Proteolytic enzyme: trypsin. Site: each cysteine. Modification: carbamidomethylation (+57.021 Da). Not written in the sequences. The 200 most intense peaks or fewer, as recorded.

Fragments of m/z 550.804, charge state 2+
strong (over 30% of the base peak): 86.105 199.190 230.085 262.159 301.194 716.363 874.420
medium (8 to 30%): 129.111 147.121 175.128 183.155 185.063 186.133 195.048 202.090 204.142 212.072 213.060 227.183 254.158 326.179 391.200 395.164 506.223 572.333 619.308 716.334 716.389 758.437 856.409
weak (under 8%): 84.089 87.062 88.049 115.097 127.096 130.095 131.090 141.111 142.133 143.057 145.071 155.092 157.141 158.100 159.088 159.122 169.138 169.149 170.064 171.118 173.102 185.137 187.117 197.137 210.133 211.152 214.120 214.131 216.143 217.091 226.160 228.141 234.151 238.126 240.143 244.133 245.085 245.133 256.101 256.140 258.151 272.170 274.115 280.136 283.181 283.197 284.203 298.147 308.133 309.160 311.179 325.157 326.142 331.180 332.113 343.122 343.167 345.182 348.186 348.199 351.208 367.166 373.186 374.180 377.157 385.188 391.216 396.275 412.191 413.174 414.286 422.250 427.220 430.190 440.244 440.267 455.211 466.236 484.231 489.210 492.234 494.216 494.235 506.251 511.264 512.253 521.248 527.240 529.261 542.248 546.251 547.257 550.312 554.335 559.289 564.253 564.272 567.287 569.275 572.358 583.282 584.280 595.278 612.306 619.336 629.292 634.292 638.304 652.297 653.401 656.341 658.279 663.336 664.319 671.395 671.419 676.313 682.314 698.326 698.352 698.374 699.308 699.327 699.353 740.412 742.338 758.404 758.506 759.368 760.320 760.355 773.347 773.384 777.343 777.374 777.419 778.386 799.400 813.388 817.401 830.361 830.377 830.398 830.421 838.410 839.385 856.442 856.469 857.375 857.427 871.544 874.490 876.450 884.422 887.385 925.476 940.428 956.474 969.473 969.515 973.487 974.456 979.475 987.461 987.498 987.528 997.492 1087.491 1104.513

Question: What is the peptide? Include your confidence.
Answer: LIGTPLDESR
Reliability: 0.99
Runners-up: none in contention

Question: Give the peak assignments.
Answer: y3 +ESR at 391.200, y4 +D at 506.223, y5 +L at 619.308, y6 +P at 716.363, y7 +T at 817.401, y8 +G at 874.420, y9 +I at 987.498, b3 +LIG at 284.203, y3-H2O at 373.186, y6-H2O at 698.352, y6-NH3 at 699.327, y7-H2O at 799.400, y8-H2O at 856.409, y9-H2O at 969.515

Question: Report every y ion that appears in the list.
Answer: y3, y4, y5, y6, y7, y8 and y9.

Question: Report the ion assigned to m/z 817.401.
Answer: The signal at m/z 817.401 corresponds to y7, namely the last 7 residues (TPLDESR), charge 1+.

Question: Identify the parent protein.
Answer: Cytochrome C biogenesis protein (BB451_04960, A0AB73RX07, Helicobacter pylori), residues 479 to 488; the same sequence is also encoded elsewhere (other genes: 31).